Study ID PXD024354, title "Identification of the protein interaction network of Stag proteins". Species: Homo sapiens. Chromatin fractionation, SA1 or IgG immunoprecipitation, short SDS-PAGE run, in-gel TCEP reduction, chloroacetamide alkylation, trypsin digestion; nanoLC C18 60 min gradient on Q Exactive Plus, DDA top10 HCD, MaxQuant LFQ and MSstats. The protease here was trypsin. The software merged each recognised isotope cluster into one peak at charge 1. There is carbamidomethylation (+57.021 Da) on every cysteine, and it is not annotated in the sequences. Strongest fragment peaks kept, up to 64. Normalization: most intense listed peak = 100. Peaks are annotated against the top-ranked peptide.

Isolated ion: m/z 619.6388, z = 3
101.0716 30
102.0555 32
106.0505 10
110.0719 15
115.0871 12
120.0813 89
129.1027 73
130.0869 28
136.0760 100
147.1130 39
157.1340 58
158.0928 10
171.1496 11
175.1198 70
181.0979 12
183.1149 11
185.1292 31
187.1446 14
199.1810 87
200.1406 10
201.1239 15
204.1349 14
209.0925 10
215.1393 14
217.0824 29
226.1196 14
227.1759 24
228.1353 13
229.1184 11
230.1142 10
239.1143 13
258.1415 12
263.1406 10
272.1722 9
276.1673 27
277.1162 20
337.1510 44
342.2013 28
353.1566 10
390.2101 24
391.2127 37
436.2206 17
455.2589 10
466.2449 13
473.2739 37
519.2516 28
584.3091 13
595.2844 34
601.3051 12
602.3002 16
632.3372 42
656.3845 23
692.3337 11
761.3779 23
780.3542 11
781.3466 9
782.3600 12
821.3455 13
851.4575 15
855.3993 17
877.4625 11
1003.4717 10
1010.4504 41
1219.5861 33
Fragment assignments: y1 +R 175.1198 | y2 +T 276.1673 | y4 +NE 519.2516 | y5 +L 632.3372 | y6 +E 761.3779 | y8 +NQ 1003.4717 | b2 +AL 185.1292 | y1-NH3 158.0928 | y7-H2O^2 436.2206 | a2 157.1340 | imm(Q) 101.0716 | imm(E) 102.0555 | imm(Y) 136.0760
Top candidate: ALEYTIYNQELNETR (almost certain)
Elemental formula: C81H125N21O29
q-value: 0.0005
Observed mass: 1855.895 Da
Residues the ladder does not order: A1-L2, E3-Y7, N8-Q9, N12-E13